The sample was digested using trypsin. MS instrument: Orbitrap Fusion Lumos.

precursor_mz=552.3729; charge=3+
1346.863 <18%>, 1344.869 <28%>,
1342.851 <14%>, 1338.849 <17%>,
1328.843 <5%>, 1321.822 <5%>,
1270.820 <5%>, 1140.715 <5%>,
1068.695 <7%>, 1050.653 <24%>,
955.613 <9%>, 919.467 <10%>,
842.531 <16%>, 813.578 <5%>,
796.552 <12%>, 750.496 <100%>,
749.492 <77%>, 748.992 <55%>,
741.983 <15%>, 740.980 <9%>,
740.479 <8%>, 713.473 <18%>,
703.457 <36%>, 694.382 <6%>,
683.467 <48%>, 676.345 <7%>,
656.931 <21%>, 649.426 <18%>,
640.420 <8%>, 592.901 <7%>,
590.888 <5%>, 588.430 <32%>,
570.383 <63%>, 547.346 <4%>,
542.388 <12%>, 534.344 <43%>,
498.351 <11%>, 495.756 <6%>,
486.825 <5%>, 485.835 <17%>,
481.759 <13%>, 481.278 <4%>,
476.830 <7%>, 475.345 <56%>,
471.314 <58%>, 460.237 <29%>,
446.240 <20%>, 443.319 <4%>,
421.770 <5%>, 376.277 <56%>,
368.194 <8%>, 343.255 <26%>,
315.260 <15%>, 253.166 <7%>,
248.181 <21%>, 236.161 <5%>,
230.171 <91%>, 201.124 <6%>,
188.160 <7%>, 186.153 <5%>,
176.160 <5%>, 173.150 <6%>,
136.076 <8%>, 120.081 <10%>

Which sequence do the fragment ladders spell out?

Taking the precursor at m/z 552.3729 with its charge of 3+, we get a neutral mass of 1654.097 Da.

y series | from C-terminus | start H2O + H+ (19.018):
y1 376.277: +357.259 = K(+229.16)
y2 475.345: +99.068 = V
y3 588.430: +113.085 = L/I
y4 703.457: +115.027 = D
Difference between MH+ and the last y ion: 951.65 = an unread stretch

Stepping through the b ions from the N-terminus, beginning from a proton (1.007):
b1 343.255: +342.248 = L/I with the terminal +229.16
b2 471.314: +128.059 = Q
b3 570.383: +99.069 = V
b4 683.467: +113.084 = L/I
b5 796.552: +113.085 = L/I

Given the precursor mass, the b ion at 796.552 and the y ion at 703.457 break bonds that are 156.10 apart: R

The sequence assigned to this spectrum is (tmt)-LQVLLRDIVK(tmt), and its computed mass is 1654.091 Da. The masses do not tell L from I, so that choice is not read from the ladders.

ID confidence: 99%
Assignments: 230.171: whole tag, 570.383: b3, 471.314: b2, 376.277: y1, 475.345: y2, 683.467: b4, 534.344: b7++, 703.457: y4, 588.430: y3, 343.255: b1, 1050.653: b7-NH3, 656.931: y9++, 842.531: y5-NH3, 315.260: a1, 796.552: b5, 542.388: a3, 955.613: y6-NH3, 640.420: b9++, 476.830: b6++, 1068.695: y7-NH3, 592.901: y8++, 486.825: y6++, 590.888: b8++, 421.770: y5-NH3++, 443.319: a2